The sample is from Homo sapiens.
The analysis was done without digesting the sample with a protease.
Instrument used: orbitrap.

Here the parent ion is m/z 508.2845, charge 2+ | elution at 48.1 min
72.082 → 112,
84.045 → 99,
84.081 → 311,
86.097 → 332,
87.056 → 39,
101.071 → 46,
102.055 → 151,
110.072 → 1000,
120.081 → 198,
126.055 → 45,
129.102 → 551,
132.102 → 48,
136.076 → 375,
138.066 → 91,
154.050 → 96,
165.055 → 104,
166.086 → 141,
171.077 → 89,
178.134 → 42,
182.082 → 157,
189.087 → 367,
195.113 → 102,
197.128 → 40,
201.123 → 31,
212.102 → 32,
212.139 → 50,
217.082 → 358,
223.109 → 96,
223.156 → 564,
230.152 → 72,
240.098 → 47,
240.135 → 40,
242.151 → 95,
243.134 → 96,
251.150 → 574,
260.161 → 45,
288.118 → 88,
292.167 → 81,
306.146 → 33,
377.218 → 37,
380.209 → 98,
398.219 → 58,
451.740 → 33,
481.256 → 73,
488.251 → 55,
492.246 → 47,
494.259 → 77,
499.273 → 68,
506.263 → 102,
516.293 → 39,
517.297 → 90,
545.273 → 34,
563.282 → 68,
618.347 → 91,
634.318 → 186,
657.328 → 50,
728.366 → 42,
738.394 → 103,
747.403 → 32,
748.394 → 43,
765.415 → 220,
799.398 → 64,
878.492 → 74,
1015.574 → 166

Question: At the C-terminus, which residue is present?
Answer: L/I = leucine or isoleucine.

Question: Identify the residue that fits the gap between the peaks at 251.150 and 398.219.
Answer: The gap amounts to 147.069; the matching residue is phenylalanine (F) at residue mass 147.068.

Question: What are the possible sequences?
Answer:
1. HLFTKEQL | 0.99

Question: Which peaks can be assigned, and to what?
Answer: 84.045: immonium E-H2O, 84.081: immonium K-NH3, 86.097: immonium L/I, 101.071: immonium Q, 102.055: immonium E, 110.072: immonium H, 120.081: immonium F, 132.102: y1+, 212.139: internal TK-H2O, 223.156: a2+, 230.152: internal TK, 242.151: y2-H2O+, 243.134: y2-NH3+, 251.150: b2+, 260.161: y2+, 377.218: internal FTK, 380.209: b3-H2O+, 398.219: b3+, 481.256: b4-H2O+, 499.273: b4+, 506.263: internal FTKE, 517.297: y4+, 618.347: y5+, 738.394: b6-H2O+, 747.403: y6-H2O+, 748.394: y6-NH3+, 765.415: y6+, 878.492: y7+
Likely interfering peptide: SEAAYKEAF/2 at m/z 508.24, with 166.086: y1+, 217.082: b2+, 288.118: b3+, 494.259: y4+, 657.328: y5+, 728.366: y6+, 799.398: y7+